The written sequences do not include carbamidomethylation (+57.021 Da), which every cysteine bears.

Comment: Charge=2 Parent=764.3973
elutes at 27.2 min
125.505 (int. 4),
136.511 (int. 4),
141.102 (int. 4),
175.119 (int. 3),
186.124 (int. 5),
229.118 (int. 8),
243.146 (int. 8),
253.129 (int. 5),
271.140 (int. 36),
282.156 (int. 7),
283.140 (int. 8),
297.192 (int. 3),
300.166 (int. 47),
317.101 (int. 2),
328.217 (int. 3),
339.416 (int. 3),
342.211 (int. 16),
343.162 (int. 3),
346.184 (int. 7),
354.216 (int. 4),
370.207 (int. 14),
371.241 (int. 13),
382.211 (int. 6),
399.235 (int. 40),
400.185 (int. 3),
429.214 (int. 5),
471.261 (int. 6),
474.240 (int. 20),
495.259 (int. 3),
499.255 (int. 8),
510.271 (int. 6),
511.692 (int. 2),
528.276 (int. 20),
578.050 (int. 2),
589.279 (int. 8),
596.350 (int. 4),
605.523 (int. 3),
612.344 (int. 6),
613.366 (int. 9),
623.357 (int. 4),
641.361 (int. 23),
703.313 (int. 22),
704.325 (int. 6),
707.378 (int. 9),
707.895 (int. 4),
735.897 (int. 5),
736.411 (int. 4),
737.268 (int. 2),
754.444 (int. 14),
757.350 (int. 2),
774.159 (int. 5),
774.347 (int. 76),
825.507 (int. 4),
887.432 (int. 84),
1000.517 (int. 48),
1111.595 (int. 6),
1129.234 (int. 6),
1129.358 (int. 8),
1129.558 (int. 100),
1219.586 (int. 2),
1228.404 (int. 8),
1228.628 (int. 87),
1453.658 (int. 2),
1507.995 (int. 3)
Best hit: GK[GG]VEIIANDQGNR, confident
Modified residues: a diglycine remnant of ubiquitin on K2
Formula: C62H106N22O23
Precursor error: -0.0 ppm
Bond coverage: 9 of 12
Cleavage: one end was not made by the enzyme
Ions assigned:
125.505 (int. 4) ?,
136.511 (int. 4) ?,
141.102 (int. 4) ?,
175.119 (int. 3) y1,
186.124 (int. 5) ?,
229.118 (int. 8) internal VE,
243.146 (int. 8) ?,
253.129 (int. 5) ?,
271.140 (int. 36) ?,
282.156 (int. 7) b2-H2O,
283.140 (int. 8) b2-NH3,
297.192 (int. 3) ?,
300.166 (int. 47) b2,
317.101 (int. 2) ?,
328.217 (int. 3) ?,
339.416 (int. 3) ?,
342.211 (int. 16) internal K[GG]V,
343.162 (int. 3) ?,
346.184 (int. 7) y3,
354.216 (int. 4) ?,
370.207 (int. 14) ?,
371.241 (int. 13) a3,
382.211 (int. 6) b3-NH3,
399.235 (int. 40) b3,
400.185 (int. 3) ?,
429.214 (int. 5) ?,
471.261 (int. 6) internal K[GG]VE,
474.240 (int. 20) y4,
495.259 (int. 3) ?,
499.255 (int. 8) ?,
510.271 (int. 6) b4-H2O,
511.692 (int. 2) ?,
528.276 (int. 20) b4,
578.050 (int. 2) ?,
589.279 (int. 8) ?,
596.350 (int. 4) ?,
605.523 (int. 3) ?,
612.344 (int. 6) ?,
613.366 (int. 9) a5,
623.357 (int. 4) b5-H2O,
641.361 (int. 23) b5,
703.313 (int. 22) y6,
704.325 (int. 6) y6 isotope,
707.378 (int. 9) ?,
707.895 (int. 4) ?,
735.897 (int. 5) ?,
736.411 (int. 4) ?,
737.268 (int. 2) ?,
754.444 (int. 14) b6,
757.350 (int. 2) ?,
774.159 (int. 5) ?,
774.347 (int. 76) y7,
825.507 (int. 4) ?,
887.432 (int. 84) y8,
1000.517 (int. 48) y9,
1111.595 (int. 6) ?,
1129.234 (int. 6) ?,
1129.358 (int. 8) ?,
1129.558 (int. 100) y10,
1219.586 (int. 2) ?,
1228.404 (int. 8) ?,
1228.628 (int. 87) y11,
1453.658 (int. 2) ?,
1507.995 (int. 3) ?

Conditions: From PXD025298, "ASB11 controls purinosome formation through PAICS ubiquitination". The sample analysed here came from Homo sapiens. Conditions of this sample: material: kidney cells; treatment: proteasome inhibitor MG132; dose: 1 mM; time: 16 hours; medium: SILAC DMEM with 10% dialyzed fetal bovine serum; extract: K-ε-GG ubiquitin remnant peptide enrichment; method: SILAC (heavy Arg10/Lys6 vs light), Orbitrap Elite; silac mix: ASB11 overexpression (heavy) vs empty vector (light). The protease here was trypsin. Fragmentation type: HCD.